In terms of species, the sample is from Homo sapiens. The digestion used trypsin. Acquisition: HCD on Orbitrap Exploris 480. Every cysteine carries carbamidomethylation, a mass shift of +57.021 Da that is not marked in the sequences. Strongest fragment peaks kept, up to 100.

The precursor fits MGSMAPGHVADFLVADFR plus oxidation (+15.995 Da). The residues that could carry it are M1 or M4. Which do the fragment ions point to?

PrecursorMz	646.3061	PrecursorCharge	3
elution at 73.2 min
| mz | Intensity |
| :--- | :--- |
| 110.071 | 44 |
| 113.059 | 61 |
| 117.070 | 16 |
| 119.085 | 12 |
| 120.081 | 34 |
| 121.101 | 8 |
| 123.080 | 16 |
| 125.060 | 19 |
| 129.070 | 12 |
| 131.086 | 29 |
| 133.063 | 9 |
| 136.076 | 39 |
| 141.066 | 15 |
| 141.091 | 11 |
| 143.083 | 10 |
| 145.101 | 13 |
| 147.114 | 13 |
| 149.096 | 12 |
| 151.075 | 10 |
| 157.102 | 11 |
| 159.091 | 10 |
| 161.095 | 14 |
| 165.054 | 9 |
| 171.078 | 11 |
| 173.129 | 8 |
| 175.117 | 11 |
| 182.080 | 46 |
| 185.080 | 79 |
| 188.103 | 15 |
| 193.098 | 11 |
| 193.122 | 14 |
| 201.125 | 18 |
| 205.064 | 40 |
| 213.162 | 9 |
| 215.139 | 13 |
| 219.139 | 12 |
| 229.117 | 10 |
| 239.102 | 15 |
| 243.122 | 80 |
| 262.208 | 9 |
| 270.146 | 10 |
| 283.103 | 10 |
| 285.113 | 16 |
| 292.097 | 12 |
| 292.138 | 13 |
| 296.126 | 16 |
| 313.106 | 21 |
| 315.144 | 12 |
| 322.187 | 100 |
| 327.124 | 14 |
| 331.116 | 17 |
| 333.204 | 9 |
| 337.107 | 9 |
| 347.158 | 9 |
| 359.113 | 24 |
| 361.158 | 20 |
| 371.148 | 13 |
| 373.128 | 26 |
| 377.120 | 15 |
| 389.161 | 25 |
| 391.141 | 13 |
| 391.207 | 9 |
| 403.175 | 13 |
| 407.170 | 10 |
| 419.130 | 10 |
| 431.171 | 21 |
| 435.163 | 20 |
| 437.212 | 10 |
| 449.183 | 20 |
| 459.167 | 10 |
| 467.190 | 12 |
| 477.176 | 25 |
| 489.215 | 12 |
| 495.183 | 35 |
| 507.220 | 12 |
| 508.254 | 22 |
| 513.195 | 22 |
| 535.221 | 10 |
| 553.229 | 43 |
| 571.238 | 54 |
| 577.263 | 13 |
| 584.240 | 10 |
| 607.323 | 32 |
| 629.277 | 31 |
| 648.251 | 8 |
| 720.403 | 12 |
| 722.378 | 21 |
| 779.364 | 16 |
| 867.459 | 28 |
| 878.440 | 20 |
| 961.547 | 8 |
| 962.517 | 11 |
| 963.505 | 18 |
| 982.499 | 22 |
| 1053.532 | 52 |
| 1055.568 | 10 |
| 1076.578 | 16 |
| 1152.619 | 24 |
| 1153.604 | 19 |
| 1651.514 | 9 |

The site of modification is M1; the peptide is M[Oxidation]GSMAPGHVADFLVADFR. It is M1, and not M4, that fits b2+ at 205.064 and b3+ at 292.097.

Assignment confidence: 0.95
Fragment matches: 110.071: imm(H); 120.081: imm(F); 141.066: b2-CH4SO+; 175.117: y1+; 205.064: b2+; 292.097: b3+; 322.187: y2+; 391.207: internal PGHV; 437.212: y3+; 508.254: y4+; 607.323: y5+; 648.251: b7+; 720.403: y6+; 722.378: y13++; 867.459: y7+; 982.499: y8+; 1053.532: y9+; 1152.619: y10+